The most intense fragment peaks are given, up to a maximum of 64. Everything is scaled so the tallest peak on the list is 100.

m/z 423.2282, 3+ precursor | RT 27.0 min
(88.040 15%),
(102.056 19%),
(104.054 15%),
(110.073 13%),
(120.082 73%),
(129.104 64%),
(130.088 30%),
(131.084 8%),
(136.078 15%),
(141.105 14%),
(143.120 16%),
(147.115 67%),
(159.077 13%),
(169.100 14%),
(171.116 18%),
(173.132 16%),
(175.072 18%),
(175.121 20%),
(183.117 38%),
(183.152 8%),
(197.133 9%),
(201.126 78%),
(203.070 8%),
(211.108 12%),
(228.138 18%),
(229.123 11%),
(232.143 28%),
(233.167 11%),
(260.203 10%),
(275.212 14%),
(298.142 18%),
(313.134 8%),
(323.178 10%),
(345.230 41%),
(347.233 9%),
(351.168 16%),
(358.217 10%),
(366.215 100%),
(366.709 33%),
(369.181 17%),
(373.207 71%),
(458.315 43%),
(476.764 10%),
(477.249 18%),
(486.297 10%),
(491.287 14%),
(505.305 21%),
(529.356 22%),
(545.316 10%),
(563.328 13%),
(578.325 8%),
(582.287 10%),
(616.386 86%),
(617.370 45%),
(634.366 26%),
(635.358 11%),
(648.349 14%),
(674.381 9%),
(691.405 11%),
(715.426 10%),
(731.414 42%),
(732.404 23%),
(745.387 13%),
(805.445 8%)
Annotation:
147.12  y1
275.21  y2
491.29  y4
691.41  y6
805.45  y7
476.76  y8++
203.07  b2
129.10  y1-H2O
130.09  y1-NH3
373.21  y3-NH3
674.38  y6-NH3
298.14  b3-H2O
88.04  a1
175.07  a2
120.08  Imm-F
ID: DSLFNTVTDKK (99%)
PTMs: none
Elemental formula: C55H90N14O20
Precursor mass error: +13.5 ppm
Bond coverage: 7 of 10
Taxon: Homo sapiens
Measured neutral mass: 1266.663 Da
Cleavage: one end was not made by the enzyme
Stretches of unproven order: D1-S2, T6-V7, T8-D9

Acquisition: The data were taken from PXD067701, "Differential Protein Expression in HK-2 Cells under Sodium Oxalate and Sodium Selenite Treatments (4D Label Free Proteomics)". The sample derives from Homo sapiens. Sample conditions: strain: HK-2; material: cells; treatment: sodium oxalate. Digestion enzyme: trypsin. Fragmentation: HCD; instrument: Q Exactive.